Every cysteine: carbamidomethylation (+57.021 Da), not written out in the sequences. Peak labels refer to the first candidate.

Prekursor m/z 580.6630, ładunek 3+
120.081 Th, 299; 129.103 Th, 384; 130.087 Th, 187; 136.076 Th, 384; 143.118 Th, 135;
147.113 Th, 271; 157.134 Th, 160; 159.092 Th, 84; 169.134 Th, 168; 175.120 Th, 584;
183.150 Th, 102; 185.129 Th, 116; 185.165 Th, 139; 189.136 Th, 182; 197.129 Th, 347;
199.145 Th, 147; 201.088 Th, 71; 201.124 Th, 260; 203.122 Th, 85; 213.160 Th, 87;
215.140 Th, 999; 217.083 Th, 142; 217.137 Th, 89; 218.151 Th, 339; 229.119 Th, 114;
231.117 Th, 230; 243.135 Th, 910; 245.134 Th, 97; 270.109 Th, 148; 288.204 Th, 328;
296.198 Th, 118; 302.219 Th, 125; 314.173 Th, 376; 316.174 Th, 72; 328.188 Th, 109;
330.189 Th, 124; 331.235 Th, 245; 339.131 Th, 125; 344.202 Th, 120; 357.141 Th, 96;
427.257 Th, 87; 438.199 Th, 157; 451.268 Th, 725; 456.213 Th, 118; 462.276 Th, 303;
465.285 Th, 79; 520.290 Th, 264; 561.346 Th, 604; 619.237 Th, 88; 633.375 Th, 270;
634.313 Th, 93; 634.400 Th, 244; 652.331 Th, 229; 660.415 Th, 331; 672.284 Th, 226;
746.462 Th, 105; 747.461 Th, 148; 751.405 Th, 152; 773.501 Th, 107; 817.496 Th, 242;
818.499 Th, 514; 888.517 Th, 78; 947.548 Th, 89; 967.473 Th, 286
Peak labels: 561.35 (y5), 129.10 (y1-H2O), 197.13 (b2), 218.15 (y2), 660.42 (y6), 462.28 (y4), 967.47 (b10), 147.11 (y1), 201.12 (y2-NH3), 331.24 (y3), 652.33 (b7), 130.09 (y1-NH3), 169.13 (a2), 751.41 (b8), 270.11 (internal PDG), 344.20 (internal VML), 296.20 (b3), 456.21 (internal PDGSV), 328.19 (internal DLV), 773.50 (y7), 357.14 (internal PDGS), 427.26 (internal DLVV)
Proposed peptides:
1. VPVPDGSVTDLVVMLAK	99%
Modifications: none | Precursor mass error: +7.6 ppm | Backbone bonds with an ion: 11 of 16 | Residues the ladder does not order: V1-P2, P4-S7, T9-D10

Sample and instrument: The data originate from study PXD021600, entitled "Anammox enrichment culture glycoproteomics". Organisms in this study: Candidatus Kuenenia stuttgartensis and Candidatus Brocadia sapporoensis. Sample conditions: material: enrichment culture biomass. Proteolytic enzyme: trypsin. Instrument = Q Exactive; fragmentation = HCD.